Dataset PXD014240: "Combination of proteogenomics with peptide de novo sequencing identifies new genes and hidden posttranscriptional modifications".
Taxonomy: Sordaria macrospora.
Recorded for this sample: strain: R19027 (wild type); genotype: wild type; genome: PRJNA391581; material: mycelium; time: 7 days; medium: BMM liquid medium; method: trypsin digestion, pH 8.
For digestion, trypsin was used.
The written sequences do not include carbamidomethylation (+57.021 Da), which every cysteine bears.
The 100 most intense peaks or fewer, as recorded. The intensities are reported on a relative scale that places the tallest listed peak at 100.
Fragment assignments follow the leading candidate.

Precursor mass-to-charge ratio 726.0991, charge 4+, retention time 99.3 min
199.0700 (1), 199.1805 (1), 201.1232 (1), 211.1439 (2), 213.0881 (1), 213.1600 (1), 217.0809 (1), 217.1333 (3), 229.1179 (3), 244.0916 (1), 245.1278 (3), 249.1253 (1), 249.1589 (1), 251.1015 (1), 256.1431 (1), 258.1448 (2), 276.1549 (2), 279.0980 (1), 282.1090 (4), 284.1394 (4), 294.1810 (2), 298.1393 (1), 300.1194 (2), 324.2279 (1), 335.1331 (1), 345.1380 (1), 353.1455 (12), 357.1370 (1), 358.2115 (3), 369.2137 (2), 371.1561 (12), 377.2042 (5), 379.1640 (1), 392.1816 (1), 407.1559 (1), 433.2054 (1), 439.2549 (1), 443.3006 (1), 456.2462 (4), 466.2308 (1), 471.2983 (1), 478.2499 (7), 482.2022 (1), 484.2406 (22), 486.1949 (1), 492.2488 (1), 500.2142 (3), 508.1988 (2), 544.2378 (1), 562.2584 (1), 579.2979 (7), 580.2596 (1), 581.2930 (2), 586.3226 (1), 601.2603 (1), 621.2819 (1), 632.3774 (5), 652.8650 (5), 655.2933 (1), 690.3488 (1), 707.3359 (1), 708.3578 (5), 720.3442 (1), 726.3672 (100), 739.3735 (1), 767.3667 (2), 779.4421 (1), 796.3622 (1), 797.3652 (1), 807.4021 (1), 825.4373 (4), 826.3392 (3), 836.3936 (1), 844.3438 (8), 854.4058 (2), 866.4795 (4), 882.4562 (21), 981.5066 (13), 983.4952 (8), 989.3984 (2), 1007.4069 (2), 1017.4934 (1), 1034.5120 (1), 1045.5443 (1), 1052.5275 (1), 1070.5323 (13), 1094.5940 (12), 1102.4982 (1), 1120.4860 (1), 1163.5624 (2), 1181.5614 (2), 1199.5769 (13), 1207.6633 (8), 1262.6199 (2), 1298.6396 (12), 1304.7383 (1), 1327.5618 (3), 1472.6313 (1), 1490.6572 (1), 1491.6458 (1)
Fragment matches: {"276.1549": "y2", "377.2042": "y3", "478.2499": "y4", "579.2979": "y5", "825.4373": "y7", "882.4562": "y8", "983.4952": "y9", "492.2488": "y9^2", "1070.5323": "y10", "1199.5769": "y11", "1298.6396": "y12", "213.0881": "b2", "300.1194": "b3", "371.1561": "b4", "484.2406": "b5", "581.2930": "b6", "767.3667": "b7", "854.4058": "b8", "1327.5618": "b13", "1490.6572": "b14", "258.1448": "y2-18", "708.3578": "y6-18", "1052.5275": "y10-18", "1181.5614": "y11-18", "282.1090": "b3-18", "353.1455": "b4-18", "466.2308": "b5-18", "836.3936": "b8-18", "1472.6313": "b14-18", "456.2462": "a5", "739.3735": "a7", "199.0700": "internal-SE-18", "201.1232": "internal-VE-28", "211.1439": "internal-IP", "213.1600": "internal-IV", "217.0809": "internal-SE", "229.1179": "internal-VE", "244.0916": "internal-GAD", "249.1253": "internal-FT", "251.1015": "internal-DY-28", "256.1431": "internal-PW-28", "279.0980": "internal-DY", "284.1394": "internal-PW", "345.1380": "internal-TGAD", "369.2137": "internal-PSAI", "392.1816": "internal-DYI", "407.1559": "internal-GADY", "500.2142": "internal-PWSE", "601.2603": "internal-PWSET"}
Peptide candidates:
1. DPSAIPWSETGADYIVESTGVFTTTEK 99%
Modified residues: none
Chemical formula: C129H193N29O47
Theoretical neutral mass: 2900.3604 Da
Precursor error: +2.4 ppm
Source protein: Glyceraldehyde-3-phosphate dehydrogenase (GPD, Q8WZN0)
Protein positions: 80-106
Measured neutral mass: 2900.367 Da
Residues whose order the peaks leave open: D1-P2, E9-D13, V21-F22, E26-K27